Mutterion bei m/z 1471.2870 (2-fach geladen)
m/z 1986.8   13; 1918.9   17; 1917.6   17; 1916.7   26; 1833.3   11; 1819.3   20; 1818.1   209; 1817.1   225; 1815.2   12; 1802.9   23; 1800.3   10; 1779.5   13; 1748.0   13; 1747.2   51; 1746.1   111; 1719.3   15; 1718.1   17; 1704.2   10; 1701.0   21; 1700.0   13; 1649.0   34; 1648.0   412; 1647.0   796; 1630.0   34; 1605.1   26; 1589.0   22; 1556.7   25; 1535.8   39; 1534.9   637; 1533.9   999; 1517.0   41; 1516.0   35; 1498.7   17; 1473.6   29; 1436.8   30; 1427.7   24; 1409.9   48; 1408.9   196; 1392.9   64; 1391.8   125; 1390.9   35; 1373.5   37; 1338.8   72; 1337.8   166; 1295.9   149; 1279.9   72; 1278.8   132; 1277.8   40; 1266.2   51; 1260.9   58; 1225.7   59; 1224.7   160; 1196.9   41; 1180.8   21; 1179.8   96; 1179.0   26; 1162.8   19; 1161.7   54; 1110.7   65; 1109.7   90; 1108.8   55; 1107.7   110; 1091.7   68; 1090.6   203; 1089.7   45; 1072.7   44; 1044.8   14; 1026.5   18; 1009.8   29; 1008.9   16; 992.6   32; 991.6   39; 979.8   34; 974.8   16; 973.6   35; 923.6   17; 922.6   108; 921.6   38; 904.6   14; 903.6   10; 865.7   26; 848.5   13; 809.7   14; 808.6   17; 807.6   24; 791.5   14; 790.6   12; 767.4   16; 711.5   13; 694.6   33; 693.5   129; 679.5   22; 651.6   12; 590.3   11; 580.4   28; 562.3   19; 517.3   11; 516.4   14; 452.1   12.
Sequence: [+57.0215]-QILGQLDGGSVAVLPVIDSTNQYLLDR
ID confidence: less likely, 30%
Next best: QILGQLD[+57.0215]GGSVAVLPVIDSTNQYLLDR (less likely, 5%)
Precursor neutral mass: 2940.559 Da
Fragment matches, assuming the first: y4 = 516.4, b5-NH3 = 580.4, y5 = 679.5, b6-NH3 = 693.5, b6-NH3 13C = 694.6, b8-NH3 = 865.7, b9-NH3 = 922.6, b9-NH3 13C = 923.6, b11-H2O = 1107.7, y9 = 1109.7, y9 13C = 1110.7, b12-NH3 = 1179.8, b12-NH3 13C = 1180.8, b12 = 1196.9, y10 = 1224.7, y10 13C = 1225.7, b13-H2O = 1277.8, b13-NH3 = 1278.8, b13-NH3 13C = 1279.9, b13 = 1295.9, y11 = 1337.8, y11 13C = 1338.8, b14-H2O = 1390.9, b14-NH3 = 1391.8, b14-NH3 13C = 1392.9, b14 = 1408.9, b14 13C = 1409.9, y12 = 1436.8, y13-H2O = 1516.0, y13-NH3 = 1517.0, y13 = 1533.9, y13 13C = 1534.9, b16 = 1605.1, y14-NH3 = 1630.0, y14 = 1647.0, y14 13C = 1648.0, b17-NH3 = 1701.0, b17 = 1718.1, y15 = 1746.1, y15 13C = 1747.2, y16 = 1817.1, y16 13C = 1818.1

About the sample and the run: The biological material was derived from Homo sapiens. Sample conditions: strain: MDA-MB-231; material: cells; extract: avidin pulldown of biotinylated proteins. The peptides come from proteins digested with trypsin. Instrument: LTQ Orbitrap Velos. Fragment masses are of low resolution, good to about 0.5 m/z.